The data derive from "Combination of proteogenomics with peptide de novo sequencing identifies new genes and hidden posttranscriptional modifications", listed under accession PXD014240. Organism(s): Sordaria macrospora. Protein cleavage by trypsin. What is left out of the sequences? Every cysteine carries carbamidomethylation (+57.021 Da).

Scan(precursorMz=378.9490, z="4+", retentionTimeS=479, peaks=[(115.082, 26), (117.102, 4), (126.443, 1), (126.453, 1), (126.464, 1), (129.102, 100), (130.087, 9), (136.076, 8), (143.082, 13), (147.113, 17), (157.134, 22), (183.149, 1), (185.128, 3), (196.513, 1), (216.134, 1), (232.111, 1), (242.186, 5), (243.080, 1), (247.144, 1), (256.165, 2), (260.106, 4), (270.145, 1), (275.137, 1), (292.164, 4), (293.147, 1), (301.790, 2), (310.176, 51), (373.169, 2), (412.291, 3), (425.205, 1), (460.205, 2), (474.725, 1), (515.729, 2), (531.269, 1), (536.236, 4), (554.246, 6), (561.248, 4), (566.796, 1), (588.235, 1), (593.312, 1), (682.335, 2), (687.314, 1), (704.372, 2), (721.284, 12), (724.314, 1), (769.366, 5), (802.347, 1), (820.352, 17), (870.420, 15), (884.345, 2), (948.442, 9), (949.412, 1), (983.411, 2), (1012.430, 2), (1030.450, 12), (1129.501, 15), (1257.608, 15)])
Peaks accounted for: 147.11: y1, 310.18: y2, 425.21: y3, 554.25: y4, 682.34: y5, 769.37: y6, 870.42: y7, 1030.45: y8, 515.73: y8^2, 1257.61: y10, 143.08: b2, 256.17: b3, 129.10: y1-18, 130.09: y1-17, 292.16: y2-18, 293.15: y2-17, 536.24: y4-18, 1012.43: y8-18, 157.13: internal AL-28, 185.13: internal AL, 216.13: internal SK, 232.11: internal VC-28, 242.19: internal LK, 260.11: internal VC, 373.17: internal KED, 412.29: internal ALKV, 460.21: internal SKED, 136.08: Imm-Y
Peptide call: AALKVCTSKEDYK
Confidence: very high
Modified residues: only the fixed ones
Elemental formula: C65H109N17O22S
Calculated mass: 1511.7654 Da
Precursor error: +1.0 ppm
Intensity explained: 73%
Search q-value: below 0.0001
Protein's organism: Sordaria macrospora
Precursor neutral mass: 1511.767 Da